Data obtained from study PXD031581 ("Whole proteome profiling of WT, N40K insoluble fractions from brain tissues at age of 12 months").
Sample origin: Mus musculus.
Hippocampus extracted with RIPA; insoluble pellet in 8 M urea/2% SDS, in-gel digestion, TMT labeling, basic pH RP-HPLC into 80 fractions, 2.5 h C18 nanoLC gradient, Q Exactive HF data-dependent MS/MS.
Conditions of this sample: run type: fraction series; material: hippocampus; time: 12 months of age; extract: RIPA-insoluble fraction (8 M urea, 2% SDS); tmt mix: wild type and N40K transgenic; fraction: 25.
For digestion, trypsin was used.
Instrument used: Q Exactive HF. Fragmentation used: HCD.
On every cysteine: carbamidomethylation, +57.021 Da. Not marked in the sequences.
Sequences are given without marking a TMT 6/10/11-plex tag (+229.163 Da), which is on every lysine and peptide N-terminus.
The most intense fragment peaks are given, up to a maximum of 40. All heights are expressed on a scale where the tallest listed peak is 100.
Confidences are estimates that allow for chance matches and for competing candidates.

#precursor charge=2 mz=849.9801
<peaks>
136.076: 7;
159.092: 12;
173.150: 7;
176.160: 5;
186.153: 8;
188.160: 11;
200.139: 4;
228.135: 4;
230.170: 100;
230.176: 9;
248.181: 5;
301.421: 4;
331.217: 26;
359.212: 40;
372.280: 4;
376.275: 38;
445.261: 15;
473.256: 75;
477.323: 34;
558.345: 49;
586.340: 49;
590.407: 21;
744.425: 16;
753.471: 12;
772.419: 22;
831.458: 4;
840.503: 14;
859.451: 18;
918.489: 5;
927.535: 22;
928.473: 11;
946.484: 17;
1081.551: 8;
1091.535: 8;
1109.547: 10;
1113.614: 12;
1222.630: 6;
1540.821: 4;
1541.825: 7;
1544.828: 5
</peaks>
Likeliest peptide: ENLWSSYLTK (confident)
Modifications: only the fixed ones
Molecular formula: C73[13C]8H125N15[15N]2O22
Calculated monoisotopic mass: 1697.9394 Da
Mass error: +3.7 ppm
Explained intensity: 91%
Backbone bonds with an ion: 9 of 9
From protein: Solute carrier family 12 member 5 (Slc12a5, Q91V14)
Species: Mus musculus
Residues whose order the peaks leave open: none
Assignments:
Y immonium: 136.076
W immonium: 159.092
internal NL-CO: 200.139
internal NL: 228.135
cleaved tag: 230.170
a1+: 331.217
b1+: 359.212
y1+: 376.275
a2+: 445.261
b2+: 473.256
y2+: 477.323
a3+: 558.345
b3+: 586.340
y3+: 590.407
a4+: 744.425
y4+: 753.471
b4+: 772.419
a5+: 831.458
y5+: 840.503
b5+: 859.451
a6+: 918.489
y6+: 927.535
b6-H2O+: 928.473
b6+: 946.484
a7+: 1081.551
b7-H2O+: 1091.535
b7+: 1109.547
y7+: 1113.614
b8+: 1222.630